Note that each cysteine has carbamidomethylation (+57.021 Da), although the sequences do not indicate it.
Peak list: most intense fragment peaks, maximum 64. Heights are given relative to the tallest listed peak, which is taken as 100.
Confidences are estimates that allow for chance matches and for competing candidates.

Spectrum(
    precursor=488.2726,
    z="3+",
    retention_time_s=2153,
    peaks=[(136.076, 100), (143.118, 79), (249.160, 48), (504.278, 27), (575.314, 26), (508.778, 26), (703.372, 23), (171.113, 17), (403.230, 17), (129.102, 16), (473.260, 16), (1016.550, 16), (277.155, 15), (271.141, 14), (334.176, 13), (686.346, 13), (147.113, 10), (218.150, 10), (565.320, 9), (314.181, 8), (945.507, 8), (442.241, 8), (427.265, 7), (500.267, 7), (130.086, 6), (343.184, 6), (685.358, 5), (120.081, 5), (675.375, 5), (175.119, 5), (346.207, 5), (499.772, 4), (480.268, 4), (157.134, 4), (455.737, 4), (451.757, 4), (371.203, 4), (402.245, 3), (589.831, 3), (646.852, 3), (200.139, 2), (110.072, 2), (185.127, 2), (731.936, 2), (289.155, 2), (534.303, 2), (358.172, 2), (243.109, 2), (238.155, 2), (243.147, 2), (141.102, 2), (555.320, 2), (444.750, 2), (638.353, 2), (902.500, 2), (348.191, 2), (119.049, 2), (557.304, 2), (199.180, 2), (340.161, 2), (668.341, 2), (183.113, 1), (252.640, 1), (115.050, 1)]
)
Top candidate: GLYIAK[+114.0429]QATGGAAK [very high]
Modifications: a diglycine remnant of ubiquitin on K6; Elemental formula: C64H107N19O20; Calculated mass: 1461.7940 Da; Share of listed intensity explained: 89%; Bonds covered: 11 of 13; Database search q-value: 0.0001; Source protein: Spartin (Spart, Q8R1X6); Organism: Mus musculus; Order taken from the database: G1-L2, G11-A12
Peak assignments: 115.050 [internal GG] | 129.102 [y1-H2O] | 130.086 [y1-NH3] | 136.076 [imm. Y] | 143.118 [a2] | 147.113 [y1] | 157.134 [internal IA-CO] | 171.113 [b2] | 185.127 [internal IA] | 200.139 [y2-H2O] | 218.150 [y2] | 249.160 [internal LY-CO] | 252.640 [y6^2+] | 277.155 [internal LY] | 314.181 [internal AK[+114.0429]] | 334.176 [b3] | 343.184 [y8-H2O^2+] | 346.207 [y4] | 348.191 [internal YIA] | 358.172 [internal QATG] | 371.203 [internal K[+114.0429]Q] | 403.230 [y5] | 427.265 [internal IAK[+114.0429]] | 442.241 [internal AK[+114.0429]Q] | 444.750 [b7^2+] | 473.260 [y9^2+] | 480.268 [b8^2+] | 499.772 [y10-H2O^2+] | 500.267 [y10-NH3^2+] | 504.278 [y6] | 508.778 [y10^2+] | 555.320 [internal IAK[+114.0429]Q] | 557.304 [y7-H2O] | 565.320 [y11^2+] | 575.314 [y7] | 646.852 [y12^2+] | 685.358 [y8-H2O] | 686.346 [y8-NH3] | 703.372 [y8] | 945.507 [y9] | 1016.550 [y10]

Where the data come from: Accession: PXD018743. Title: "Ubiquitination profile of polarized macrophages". Source species: Mus musculus. Sample details: material: macrophages; treatment: vehicle (PBS); extract: K-ε-GG ubiquitin remnant peptide enrichment. The protease here was trypsin. The fragmentation method was HCD, and the measurements were made on Q Exactive.